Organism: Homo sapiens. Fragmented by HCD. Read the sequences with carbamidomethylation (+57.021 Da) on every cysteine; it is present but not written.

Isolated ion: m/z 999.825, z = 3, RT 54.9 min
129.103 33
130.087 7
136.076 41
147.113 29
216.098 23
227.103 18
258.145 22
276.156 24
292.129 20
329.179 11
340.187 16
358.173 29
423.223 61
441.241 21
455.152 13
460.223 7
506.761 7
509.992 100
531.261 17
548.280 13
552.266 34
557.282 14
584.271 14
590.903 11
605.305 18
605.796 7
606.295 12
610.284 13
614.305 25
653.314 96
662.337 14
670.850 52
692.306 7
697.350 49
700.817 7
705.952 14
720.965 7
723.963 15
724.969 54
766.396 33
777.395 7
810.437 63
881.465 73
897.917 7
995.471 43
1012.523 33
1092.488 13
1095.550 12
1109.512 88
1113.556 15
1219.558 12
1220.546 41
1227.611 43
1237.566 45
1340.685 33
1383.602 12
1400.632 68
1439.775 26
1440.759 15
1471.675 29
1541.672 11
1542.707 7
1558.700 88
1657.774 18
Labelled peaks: [(129.103, "y1-H2O"), (130.087, "y1-NH3"), (136.076, "immonium Y"), (147.113, "y1"), (216.098, "int. TN"), (227.103, "int. PE"), (258.145, "y2-H2O"), (276.156, "y2"), (292.129, "int. YQ"), (329.179, "int. TNL"), (340.187, "int. PEI"), (358.173, "b3"), (423.223, "y3"), (441.241, "b8 2+"), (460.223, "int. MTNL"), (506.761, "b9 2+"), (548.280, "b10-H2O 2+"), (552.266, "y4"), (557.282, "b10 2+"), (584.271, "b5"), (605.305, "b11-H2O 2+"), (605.796, "b11-NH3 2+"), (610.284, "y10-H2O 2+"), (614.305, "b11 2+"), (653.314, "y5"), (662.337, "b12-NH3 2+"), (670.850, "b12 2+"), (692.306, "y11-NH3 2+"), (697.350, "b6"), (700.817, "y11 2+"), (766.396, "y6"), (810.437, "b7"), (881.465, "b8"), (995.471, "y8"), (1012.523, "b9"), (1092.488, "y9-NH3"), (1095.550, "b10-H2O"), (1109.512, "y9"), (1113.556, "b10"), (1219.558, "y10-H2O"), (1220.546, "y10-NH3"), (1227.611, "b11"), (1237.566, "y10"), (1340.685, "b12"), (1383.602, "y11-NH3"), (1400.632, "y11"), (1439.775, "b13"), (1471.675, "y12"), (1541.672, "y13-NH3"), (1558.700, "y13"), (1657.774, "y14")]
Candidates, best first:
1. KNDPEILAMTNLVSAYQNNDITEFEK - 99%
Modified residues: none; Theoretical neutral mass: 2996.4437 Da; Protein match: COP9 signalosome complex subunit 2 (COPS2, P61201); Organism: Homo sapiens